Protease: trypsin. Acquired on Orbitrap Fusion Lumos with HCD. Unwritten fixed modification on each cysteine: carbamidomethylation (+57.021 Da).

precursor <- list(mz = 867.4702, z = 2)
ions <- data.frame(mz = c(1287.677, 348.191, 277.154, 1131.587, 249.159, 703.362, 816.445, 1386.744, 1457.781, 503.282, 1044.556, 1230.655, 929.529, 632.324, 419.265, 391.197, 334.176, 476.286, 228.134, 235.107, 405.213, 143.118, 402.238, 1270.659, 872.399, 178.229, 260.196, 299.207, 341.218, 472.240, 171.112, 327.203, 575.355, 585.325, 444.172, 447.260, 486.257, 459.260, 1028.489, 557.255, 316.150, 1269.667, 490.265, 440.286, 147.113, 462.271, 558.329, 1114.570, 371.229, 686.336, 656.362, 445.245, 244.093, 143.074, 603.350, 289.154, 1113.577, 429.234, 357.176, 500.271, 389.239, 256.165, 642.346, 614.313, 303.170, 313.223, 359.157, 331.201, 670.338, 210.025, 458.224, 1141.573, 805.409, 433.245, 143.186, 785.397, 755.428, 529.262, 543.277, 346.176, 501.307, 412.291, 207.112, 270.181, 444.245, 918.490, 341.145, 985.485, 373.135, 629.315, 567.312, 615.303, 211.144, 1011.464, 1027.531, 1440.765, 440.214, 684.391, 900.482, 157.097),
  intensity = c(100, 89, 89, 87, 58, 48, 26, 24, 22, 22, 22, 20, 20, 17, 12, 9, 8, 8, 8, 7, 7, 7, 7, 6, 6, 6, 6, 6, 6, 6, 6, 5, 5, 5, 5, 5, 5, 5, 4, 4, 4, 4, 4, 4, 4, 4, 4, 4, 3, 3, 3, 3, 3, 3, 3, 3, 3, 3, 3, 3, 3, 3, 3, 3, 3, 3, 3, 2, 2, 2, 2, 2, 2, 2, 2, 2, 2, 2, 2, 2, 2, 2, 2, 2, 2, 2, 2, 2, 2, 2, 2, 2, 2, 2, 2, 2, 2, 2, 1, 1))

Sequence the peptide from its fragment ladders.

A neutral mass of 1732.926 Da follows from the precursor at m/z 867.4702 with charge 2+.

y ladder, starting at 19.018 for water plus a proton, read from the C-terminus:
y1 147.113: +128.095 = K
y2 260.196: +113.083 = L/I
y3 389.239: +129.043 = E
y4 503.282: +114.043 = N
y5 632.324: +129.042 = E
y6 703.362: +71.038 = A
y7 816.445: +113.083 = L/I
y8 929.529: +113.084 = L/I
y9 1044.556: +115.027 = D
y10 1131.587: +87.031 = S
y11 1230.655: +99.068 = V
y12 1287.677: +57.022 = G
y13 1386.744: +99.067 = V
y14 1457.781: +71.037 = A
From the final y ion to the whole peptide (MH+): 276.15 = a gap (could be L/I + Y, in either order)

b series, N-terminal end first, starting from the mass of a proton (1.007):
b2 277.154: +276.147 = a gap (could be L/I + Y, in either order)
b3 348.191: +71.037 = A
b4 447.260: +99.069 = V
b ion 603.350: +156.090 = a gap (could be R, or G + V, in either order)
b ion 805.409: +202.059 = a gap (could be A + M, or D + S, in either order)
b ion 918.490: +113.081 = L/I

Putting the steps together: [276.147]AVGVSDLLAENELK. This is not a full sequence. Read L as L or I.

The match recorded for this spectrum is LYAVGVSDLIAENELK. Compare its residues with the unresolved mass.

Gap 276.147 -> LY (276.147)
Calculated mass 1732.925 Da; observed 1732.926 Da.

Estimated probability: 0.99
Fragment ions: y1 (147.11), y2 (260.20), y3 (389.24), y4 (503.28), y5 (632.32), y6 (703.36), y7 (816.45), y8 (929.53), y9 (1044.56), y10 (1131.59), y11 (1230.66), y12 (1287.68), y13 (1386.74), y14 (1457.78), b2 (277.15), b3 (348.19), b4 (447.26), b6 (603.35), b8 (805.41), b9 (918.49), y3-H2O (371.23), y4-NH3 (486.26), y5-H2O (614.31), y5-NH3 (615.30), y6-NH3 (686.34), y9-NH3 (1027.53), y10-H2O (1113.58), y10-NH3 (1114.57), y12-H2O (1269.67), y12-NH3 (1270.66), y14-NH3 (1440.77), b9-H2O (900.48), a2 (249.16), a4 (419.27), a6 (575.36), int AV-CO (143.12), int VG (157.10), int AV (171.11), int YA-CO (207.11), int AVG (228.13), int YA (235.11), int EN (244.09), int VGV (256.17), int SDL (316.15), int AVGV (327.20), int YAV (334.18), int NEL (357.18), int GVSD (359.16), int ENE (373.14), int YAVG (391.20), int SDLI (429.23), int AENE (444.17)